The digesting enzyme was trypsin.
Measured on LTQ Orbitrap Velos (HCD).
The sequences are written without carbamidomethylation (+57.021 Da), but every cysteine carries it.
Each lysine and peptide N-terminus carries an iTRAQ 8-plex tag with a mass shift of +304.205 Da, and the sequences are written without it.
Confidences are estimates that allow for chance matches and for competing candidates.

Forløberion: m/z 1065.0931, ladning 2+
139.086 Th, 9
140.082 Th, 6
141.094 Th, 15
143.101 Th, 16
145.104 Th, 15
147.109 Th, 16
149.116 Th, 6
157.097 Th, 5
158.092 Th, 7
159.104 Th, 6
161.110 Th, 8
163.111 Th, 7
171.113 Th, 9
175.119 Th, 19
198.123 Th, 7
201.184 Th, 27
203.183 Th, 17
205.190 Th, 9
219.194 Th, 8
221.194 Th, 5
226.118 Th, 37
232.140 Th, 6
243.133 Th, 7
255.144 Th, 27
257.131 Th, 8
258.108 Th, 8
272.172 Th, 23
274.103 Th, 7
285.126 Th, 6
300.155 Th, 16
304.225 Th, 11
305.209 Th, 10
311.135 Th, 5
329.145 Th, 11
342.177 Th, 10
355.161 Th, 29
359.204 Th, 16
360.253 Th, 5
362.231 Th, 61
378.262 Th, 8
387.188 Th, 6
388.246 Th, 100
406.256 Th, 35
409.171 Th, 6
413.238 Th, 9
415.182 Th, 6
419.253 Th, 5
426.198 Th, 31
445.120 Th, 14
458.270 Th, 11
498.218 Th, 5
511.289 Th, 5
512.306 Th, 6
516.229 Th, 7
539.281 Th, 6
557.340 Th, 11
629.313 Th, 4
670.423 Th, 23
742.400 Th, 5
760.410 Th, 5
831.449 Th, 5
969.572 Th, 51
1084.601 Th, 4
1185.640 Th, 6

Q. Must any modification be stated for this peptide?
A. The answer is no.

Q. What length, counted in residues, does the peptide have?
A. 17 residues in total.

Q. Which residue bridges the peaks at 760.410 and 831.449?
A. Gap: 71.039 | Match: alanine (A) | Residue mass: 71.037

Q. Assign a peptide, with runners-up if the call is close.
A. TPQEAITDGLEIVVSPR (0.99)

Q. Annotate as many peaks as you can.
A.
158.092: y1-17
175.119: y1
255.144: y2-17
272.172: y2
274.103: int(TDG)
300.155: int(GLE)
305.209: tag ion
311.135: int(QEA-18)
329.145: int(QEA)
342.177: y3-17
355.161: int(PQE)
359.204: y3
378.262: a1
387.188: int(ITDG)
406.256: b1
413.238: int(GLEI)
415.182: int(DGLE)
426.198: int(PQEA)
458.270: y4
539.281: int(PQEAI)
557.340: y5
670.423: y6
742.400: b4-18
760.410: b4
831.449: b5
969.572: y9
1084.601: y10
1185.640: y11

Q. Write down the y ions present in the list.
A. y1, y2, y3, y4, y5, y6, y9, y10 and y11.

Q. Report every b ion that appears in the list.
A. b1, b4 and b5.

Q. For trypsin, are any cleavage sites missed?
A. Count: 0.

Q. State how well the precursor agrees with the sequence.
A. The calculated value is m/z 1065.0914, and the resulting error is +1.6 ppm.